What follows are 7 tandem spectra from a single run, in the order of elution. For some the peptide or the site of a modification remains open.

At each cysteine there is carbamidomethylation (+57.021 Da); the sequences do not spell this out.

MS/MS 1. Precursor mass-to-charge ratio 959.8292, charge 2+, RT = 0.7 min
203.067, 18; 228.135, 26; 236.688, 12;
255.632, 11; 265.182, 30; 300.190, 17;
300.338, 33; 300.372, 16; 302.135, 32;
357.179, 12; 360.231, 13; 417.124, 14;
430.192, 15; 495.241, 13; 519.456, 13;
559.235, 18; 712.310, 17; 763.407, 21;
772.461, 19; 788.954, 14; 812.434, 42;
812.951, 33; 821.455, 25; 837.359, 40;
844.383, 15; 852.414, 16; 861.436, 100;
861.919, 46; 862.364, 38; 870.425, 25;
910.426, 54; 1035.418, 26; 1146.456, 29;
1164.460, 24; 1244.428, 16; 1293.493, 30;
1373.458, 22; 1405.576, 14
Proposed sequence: SDVQEES[+79.9663]EGS[+79.9663]DTDDNK[+4.0251]
Match probability: 0.65
Alternative assignments: SDVQEES[+79.9663]EGSDT[+79.9663]DDNK[+4.0251] (prob. 0.20)
Peak labels (first sequence): 203.067 [b(2)], 265.182 [y(2)], 302.135 [b(3)], 430.192 [b(4)], 495.241 [y(4)], 559.235 [b(5)], 837.359 [y(8)-H3PO4]

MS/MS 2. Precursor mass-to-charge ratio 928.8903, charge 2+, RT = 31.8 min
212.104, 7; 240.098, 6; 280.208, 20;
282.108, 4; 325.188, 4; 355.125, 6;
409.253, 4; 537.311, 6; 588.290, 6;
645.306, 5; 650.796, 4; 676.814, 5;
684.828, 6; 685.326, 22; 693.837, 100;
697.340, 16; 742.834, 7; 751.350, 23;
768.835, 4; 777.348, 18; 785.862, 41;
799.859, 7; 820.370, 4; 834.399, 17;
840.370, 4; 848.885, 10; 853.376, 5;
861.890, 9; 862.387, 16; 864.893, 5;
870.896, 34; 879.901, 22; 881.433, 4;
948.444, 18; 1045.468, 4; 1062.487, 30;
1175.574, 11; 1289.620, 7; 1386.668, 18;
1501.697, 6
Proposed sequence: TSS[+79.9663]DPNLNNHCQEVR[+6.0201]
Match probability: 0.90
Alternative assignments: T[+79.9663]SSDPNLNNHCQEVR[+6.0201] (prob. 0.05)
Peak labels (first sequence): 212.104 [internal-PN], 280.208 [y(2)], 325.188 [internal-PNL], 409.253 [y(3)], 537.311 [y(4)], 588.290 [y(9)++], 645.306 [y(10)++], 684.828 [y(11)-H2O++], 685.326 [y(11)-NH3++], 693.837 [y(11)++], 697.340 [y(5)], 742.834 [y(12)-NH3++], 751.350 [y(12)++], 785.862 [y(13)-H3PO4++], 834.399 [y(6)], 879.901 [precursor-H3PO4++], 948.444 [y(7)], 1045.468 [y(8)-NH3], 1062.487 [y(8)], 1175.574 [y(9)], 1289.620 [y(10)], 1386.668 [y(11)], 1501.697 [y(12)]

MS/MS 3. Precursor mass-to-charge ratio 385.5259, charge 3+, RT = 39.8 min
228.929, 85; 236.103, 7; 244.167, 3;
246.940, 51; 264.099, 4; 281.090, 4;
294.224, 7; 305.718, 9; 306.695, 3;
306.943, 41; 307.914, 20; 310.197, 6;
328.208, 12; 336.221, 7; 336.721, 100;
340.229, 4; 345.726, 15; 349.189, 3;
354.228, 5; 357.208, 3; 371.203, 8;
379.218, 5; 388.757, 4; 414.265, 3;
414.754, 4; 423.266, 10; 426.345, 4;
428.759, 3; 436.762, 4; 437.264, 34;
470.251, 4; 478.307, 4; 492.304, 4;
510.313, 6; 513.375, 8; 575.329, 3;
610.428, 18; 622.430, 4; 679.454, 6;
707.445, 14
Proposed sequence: LS[+79.9663]PS[+79.9663]PSLR[+6.0201]K[+4.0251]
Match probability: 0.85
Peak labels: 281.090 [b(2)], 305.718 [y(5)++], 340.229 [y(6)-H3PO4++], 388.757 [y(7)-H3PO4++], 426.345 [y(3)], 513.375 [y(4)], 610.428 [y(5)], 679.454 [y(6)-H3PO4]

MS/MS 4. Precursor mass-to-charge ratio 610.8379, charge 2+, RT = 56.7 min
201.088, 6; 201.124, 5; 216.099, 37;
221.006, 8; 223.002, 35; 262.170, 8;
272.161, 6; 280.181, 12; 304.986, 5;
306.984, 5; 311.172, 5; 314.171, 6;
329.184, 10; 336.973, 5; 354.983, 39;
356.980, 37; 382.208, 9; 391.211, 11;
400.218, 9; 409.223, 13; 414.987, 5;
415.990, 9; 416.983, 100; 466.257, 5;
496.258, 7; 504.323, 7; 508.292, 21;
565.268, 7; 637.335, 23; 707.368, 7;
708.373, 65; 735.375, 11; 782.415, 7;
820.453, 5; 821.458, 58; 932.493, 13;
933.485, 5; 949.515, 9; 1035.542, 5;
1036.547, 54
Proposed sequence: ALSQLAEVEEK[+4.0251]
Match probability: 0.99
Peak labels: 201.088 [internal-AE], 201.124 [internal-LS], 216.099 [internal-SQ], 262.170 [y(2)-H2O], 272.161 [b(3)], 280.181 [y(2)], 311.172 [internal-LSQ-H2O], 314.171 [internal-LAE], 329.184 [internal-LSQ], 382.208 [b(4)-H2O], 391.211 [y(3)-H2O], 400.218 [b(4)], 409.223 [y(3)], 466.257 [y(8)-H2O++], 508.292 [y(4)], 637.335 [y(5)], 708.373 [y(6)], 821.458 [y(7)], 932.493 [y(8)-NH3], 949.515 [y(8)], 1036.547 [y(9)]

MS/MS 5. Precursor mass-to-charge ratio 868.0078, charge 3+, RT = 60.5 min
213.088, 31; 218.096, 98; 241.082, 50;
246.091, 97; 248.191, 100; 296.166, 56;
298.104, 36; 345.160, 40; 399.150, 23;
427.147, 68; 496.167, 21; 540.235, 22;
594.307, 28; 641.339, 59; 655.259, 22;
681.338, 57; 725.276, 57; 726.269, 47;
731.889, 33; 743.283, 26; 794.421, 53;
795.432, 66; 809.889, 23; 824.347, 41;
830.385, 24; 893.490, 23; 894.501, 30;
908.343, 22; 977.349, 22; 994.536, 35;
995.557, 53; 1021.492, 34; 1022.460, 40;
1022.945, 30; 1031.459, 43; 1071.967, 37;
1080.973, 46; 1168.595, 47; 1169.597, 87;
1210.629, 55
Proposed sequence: NMVDLVNTHHLHS[+79.9663]S[+79.9663]SDDEDDR[+6.0201]
Match probability: 0.35
Alternative assignments: NMVDLVNTHHLHS[+79.9663]SS[+79.9663]DDEDDR[+6.0201] (prob. 0.30); NMVDLVNTHHLHSS[+79.9663]S[+79.9663]DDEDDR[+6.0201] (prob. 0.15); NMVDLVNT[+79.9663]HHLHS[+79.9663]SSDDEDDR[+6.0201] (prob. 0.05)
Peak labels (first sequence): 218.096 [a(2)], 246.091 [b(2)], 296.166 [y(2)], 345.160 [b(3)], 540.235 [y(4)], 655.259 [y(5)], 908.343 [b(15)-NH3++]

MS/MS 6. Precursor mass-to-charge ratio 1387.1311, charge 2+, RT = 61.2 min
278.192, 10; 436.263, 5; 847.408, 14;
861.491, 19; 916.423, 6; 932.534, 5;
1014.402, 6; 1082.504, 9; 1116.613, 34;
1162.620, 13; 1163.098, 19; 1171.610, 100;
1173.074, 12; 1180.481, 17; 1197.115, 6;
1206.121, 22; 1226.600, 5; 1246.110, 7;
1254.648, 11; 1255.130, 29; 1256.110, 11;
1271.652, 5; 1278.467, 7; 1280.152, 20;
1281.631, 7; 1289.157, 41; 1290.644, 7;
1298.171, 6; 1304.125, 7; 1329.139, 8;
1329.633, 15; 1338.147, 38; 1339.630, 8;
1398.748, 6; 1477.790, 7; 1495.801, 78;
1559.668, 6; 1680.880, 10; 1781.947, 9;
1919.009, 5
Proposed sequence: S[+79.9663]PS[+79.9663]PPTQHTGQPPGQPSAPSQLSAPR[+6.0201]
Match probability: 0.95
Peak labels: 278.192 [y(2)], 436.263 [y(4)], 861.491 [y(8)], 932.534 [y(9)], 1116.613 [y(11)], 1163.098 [y(23)-NH3++], 1171.610 [y(23)++], 1180.481 [b(11)-H3PO4], 1206.121 [y(24)-H3PO4++], 1246.110 [y(24)-H2O++], 1254.648 [y(25)-H3PO4++], 1278.467 [b(11)], 1338.147 [precursor-H3PO4++], 1398.748 [y(14)], 1477.790 [y(15)-H2O], 1495.801 [y(15)], 1559.668 [b(15)-H3PO4], 1680.880 [y(17)], 1781.947 [y(18)], 1919.009 [y(19)]

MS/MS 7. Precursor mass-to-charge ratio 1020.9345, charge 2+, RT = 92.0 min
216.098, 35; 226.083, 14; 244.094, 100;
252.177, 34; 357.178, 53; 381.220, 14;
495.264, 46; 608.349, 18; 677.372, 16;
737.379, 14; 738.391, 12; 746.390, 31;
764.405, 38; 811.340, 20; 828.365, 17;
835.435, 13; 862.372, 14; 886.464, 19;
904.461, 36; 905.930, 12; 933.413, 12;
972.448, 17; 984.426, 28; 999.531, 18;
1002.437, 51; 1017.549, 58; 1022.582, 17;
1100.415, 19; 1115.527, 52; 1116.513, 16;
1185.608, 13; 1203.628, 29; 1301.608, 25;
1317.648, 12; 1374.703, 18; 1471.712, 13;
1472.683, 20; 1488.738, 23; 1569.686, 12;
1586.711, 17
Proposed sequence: NEINGNWIS[+79.9663]ASS[+79.9663]INEAR[+6.0201]
Match probability: 0.95
Peak labels: 216.098 [a(2)], 226.083 [b(2)-H2O], 244.094 [b(2)], 252.177 [y(2)], 357.178 [b(3)], 381.220 [y(3)], 495.264 [y(4)], 608.349 [y(5)], 677.372 [y(6)-H3PO4], 764.405 [y(7)-H3PO4], 811.340 [b(7)-NH3], 828.365 [b(7)], 835.435 [y(8)-H3PO4], 862.372 [y(7)], 933.413 [y(8)], 1002.437 [y(9)-H3PO4], 1100.415 [y(9)], 1115.527 [y(10)-H3PO4], 1301.608 [y(11)-H3PO4], 1586.711 [y(14)-H3PO4]

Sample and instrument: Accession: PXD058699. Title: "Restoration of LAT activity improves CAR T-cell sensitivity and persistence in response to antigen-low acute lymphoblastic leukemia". Species of origin: Homo sapiens. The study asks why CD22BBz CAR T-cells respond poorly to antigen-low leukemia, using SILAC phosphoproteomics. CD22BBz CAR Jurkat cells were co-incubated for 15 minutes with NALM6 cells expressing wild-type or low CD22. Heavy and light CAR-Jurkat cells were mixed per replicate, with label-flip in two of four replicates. Conditions of this sample: strain: Jurkat (CD22BBz CAR clone) co-incubated with NALM6; material: cells; time: 15 min co-incubation; extract: phosphopeptides (TiO2 and Fe-NTA enrichment); fraction: high pH fraction 11. Cleavage enzyme: trypsin. MS2 spectra: HCD, acquired on Q Exactive HF-X.